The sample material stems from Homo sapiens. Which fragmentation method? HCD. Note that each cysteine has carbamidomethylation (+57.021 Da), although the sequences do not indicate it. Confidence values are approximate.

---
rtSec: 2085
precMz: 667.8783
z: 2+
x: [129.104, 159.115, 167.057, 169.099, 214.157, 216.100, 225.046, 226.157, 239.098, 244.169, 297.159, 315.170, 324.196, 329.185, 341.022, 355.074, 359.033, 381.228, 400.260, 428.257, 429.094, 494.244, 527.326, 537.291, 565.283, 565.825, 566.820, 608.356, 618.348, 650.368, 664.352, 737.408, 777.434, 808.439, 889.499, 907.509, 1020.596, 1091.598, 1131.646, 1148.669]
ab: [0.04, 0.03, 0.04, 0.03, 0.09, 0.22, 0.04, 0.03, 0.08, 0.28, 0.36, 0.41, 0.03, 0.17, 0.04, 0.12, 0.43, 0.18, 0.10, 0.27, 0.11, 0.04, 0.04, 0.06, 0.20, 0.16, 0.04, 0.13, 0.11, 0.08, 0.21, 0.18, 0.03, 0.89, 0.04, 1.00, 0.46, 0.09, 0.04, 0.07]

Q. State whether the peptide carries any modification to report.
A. None to report.

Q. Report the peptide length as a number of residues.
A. It has 12 residues.

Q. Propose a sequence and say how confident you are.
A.
1) VSQIVAENLHPK	very strong

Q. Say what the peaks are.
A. 129.104 y(1)-H2O | 159.115 a(2) | 169.099 b(2)-H2O | 216.100 SQ internal | 226.157 y(2)-H2O | 244.169 y(2) | 297.159 b(3)-H2O | 315.170 b(3) | 329.185 SQI internal | 381.228 y(3) | 400.260 a(4) | 428.257 b(4) | 494.244 ENLH internal | 527.326 b(5) | 565.825 y(10)-H2O 2+ | 608.356 y(5) | 618.348 y(11) 2+ | 737.408 y(6) | 808.439 y(7) | 889.499 y(8)-H2O | 907.509 y(8) | 1020.596 y(9) | 1091.598 b(10)

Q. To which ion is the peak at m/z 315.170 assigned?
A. m/z 315.170 represents b(3), namely the first 3 residues (VSQ), charge 1+.

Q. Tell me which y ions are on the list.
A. y2, y3, y5, y6, y7, y8, y9 and y11.

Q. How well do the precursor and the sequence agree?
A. We calculate m/z 667.8750, so the error is +5.0 ppm.

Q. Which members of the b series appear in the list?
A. b3, b4, b5 and b10.